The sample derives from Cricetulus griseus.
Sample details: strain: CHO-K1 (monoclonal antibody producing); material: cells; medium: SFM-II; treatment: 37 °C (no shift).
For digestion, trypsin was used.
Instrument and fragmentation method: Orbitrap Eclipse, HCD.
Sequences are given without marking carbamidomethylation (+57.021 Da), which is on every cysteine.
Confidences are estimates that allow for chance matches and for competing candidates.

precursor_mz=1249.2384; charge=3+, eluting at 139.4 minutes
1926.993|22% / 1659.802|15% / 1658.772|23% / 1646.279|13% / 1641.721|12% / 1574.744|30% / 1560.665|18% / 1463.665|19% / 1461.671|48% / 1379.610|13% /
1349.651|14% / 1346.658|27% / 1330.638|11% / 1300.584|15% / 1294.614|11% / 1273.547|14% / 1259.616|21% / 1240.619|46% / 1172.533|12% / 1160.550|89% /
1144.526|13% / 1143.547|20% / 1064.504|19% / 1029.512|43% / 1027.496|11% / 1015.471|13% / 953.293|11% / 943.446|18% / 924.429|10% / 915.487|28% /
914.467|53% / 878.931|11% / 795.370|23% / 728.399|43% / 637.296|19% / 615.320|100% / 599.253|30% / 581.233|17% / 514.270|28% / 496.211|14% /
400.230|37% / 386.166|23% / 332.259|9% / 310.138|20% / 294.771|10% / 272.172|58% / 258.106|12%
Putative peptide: GTPPDMPVFTEQMQVQQEQLDSVMDWLTNQPR (very strong)
Chemical formula: C161H249N43O54S3; Theoretical neutral mass: 3744.7222 Da; Mass error: -7.7 ppm; Share of listed intensity explained: 68%; Cleavages seen: 17 of 31; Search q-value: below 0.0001; Observed mass: 3744.693 Da
Fragment ions:
mz,ion
615.320,y5
1160.550,y9
272.172,y2
914.467,y7
1461.671,y12
728.399,y6
1029.512,y8
400.230,y3
599.253,b6
1574.744,y13
514.270,y4
1346.658,y11
1658.772,b15
795.370,b8
386.166,internal-QQE
1259.616,y10
310.138,internal-PPD
1143.547,y9-NH3
581.233,b6-H2O
1300.584,b12
1641.721,b15-NH3
258.106,internal-EQ
1172.533,b11
924.429,b9-H2O